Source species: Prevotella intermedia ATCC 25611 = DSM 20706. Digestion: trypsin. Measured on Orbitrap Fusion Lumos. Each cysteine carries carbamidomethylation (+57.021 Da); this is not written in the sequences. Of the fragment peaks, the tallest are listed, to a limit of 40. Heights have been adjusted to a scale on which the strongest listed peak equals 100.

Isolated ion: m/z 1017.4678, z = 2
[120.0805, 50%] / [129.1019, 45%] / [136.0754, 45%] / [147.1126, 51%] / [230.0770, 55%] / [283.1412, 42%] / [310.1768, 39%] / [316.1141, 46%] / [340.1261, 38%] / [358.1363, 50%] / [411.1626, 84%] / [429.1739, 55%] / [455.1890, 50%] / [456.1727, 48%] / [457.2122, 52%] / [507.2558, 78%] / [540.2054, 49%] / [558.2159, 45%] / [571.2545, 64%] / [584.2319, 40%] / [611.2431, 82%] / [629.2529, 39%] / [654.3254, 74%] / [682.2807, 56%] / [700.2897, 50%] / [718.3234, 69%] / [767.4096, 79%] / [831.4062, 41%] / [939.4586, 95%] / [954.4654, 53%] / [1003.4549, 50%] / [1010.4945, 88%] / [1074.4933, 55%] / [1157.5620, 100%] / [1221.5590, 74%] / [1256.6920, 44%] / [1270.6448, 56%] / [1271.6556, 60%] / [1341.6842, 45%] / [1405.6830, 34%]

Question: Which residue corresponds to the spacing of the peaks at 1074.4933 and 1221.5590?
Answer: The gap is 147.0657, which matches phenylalanine (F), residue mass 147.0684.

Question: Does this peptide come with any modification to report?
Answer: Yes. Modification(s): oxidation on M18.

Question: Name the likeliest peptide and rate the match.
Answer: AGAGGDEAALFAGDIFNM[Oxidation]YK [99%]

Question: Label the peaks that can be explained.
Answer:
120.0805 → imm F
129.1019 → y(1)-H2O+
136.0754 → imm Y
147.1126 → y(1)+
230.0770 → int(GGD)
310.1768 → y(2)+
316.1141 → int(DEA)
411.1626 → b(6)-H2O+
429.1739 → b(6)+
457.2122 → y(3)+
507.2558 → y(4)-CH4SO+
540.2054 → b(7)-H2O+
558.2159 → b(7)+
571.2545 → y(4)+
611.2431 → b(8)-H2O+
629.2529 → b(8)+
654.3254 → y(5)-CH4SO+
682.2807 → b(9)-H2O+
700.2897 → b(9)+
718.3234 → y(5)+
767.4096 → y(6)-CH4SO+
831.4062 → y(6)+
939.4586 → y(8)-CH4SO+
1003.4549 → y(8)+
1010.4945 → y(9)-CH4SO+
1074.4933 → y(9)+
1157.5620 → y(10)-CH4SO+
1221.5590 → y(10)+
1270.6448 → y(11)-CH4SO+
1271.6556 → y(11)-CH4SO+ isotope
1341.6842 → y(12)-CH4SO+
1405.6830 → y(12)+